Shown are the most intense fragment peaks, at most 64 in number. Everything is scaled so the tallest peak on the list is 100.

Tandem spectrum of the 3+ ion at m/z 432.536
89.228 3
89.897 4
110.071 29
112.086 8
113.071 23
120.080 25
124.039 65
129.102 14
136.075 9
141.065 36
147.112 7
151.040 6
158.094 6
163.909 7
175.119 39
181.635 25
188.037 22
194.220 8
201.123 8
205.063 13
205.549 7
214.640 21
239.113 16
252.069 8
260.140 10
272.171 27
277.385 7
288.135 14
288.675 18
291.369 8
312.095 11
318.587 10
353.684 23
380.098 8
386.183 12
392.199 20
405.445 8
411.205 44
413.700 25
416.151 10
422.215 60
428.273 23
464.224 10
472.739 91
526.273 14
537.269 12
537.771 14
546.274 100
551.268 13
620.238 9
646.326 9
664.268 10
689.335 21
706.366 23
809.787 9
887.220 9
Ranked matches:
- GM[Oxidation]FTHYDRPR (firm)
Protein: Clathrin heavy chain 2 (CHC2, Q0WLB5)
Observed mass: 1294.586 Da
Residues whose order the peaks leave open: G1-M2, Y6-D7
Ion assignments:
110.071	immonium H
112.086	immonium R-NH3
120.080	immonium F
136.075	immonium Y
141.065	b2-CH4SO
158.094	y1-NH3
175.119	y1
205.063	b2
214.640	y3++
239.113	int. TH
272.171	y2
288.135	b3-CH4SO
353.684	y5++
386.183	int. FTH
411.205	precursor-CH4SO+++
413.700	y6-NH3++
422.215	y6++
428.273	y3
464.224	y7-NH3++
472.739	y7++
526.273	y4-NH3
537.269	y8-H2O++
537.771	y8-H2O++ isotope
546.274	y8++
689.335	y5-NH3
706.366	y5

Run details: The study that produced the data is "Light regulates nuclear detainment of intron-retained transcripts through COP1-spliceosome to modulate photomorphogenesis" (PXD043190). The biological source of the sample is Arabidopsis thaliana. Recorded for this sample: genotype: DCS2 overexpression (YFP tag); treatment: immunoprecipitation bait DCS2 (YFP tag). The proteins were cleaved with trypsin. Instrument: Orbitrap Fusion (fragmentation by HCD).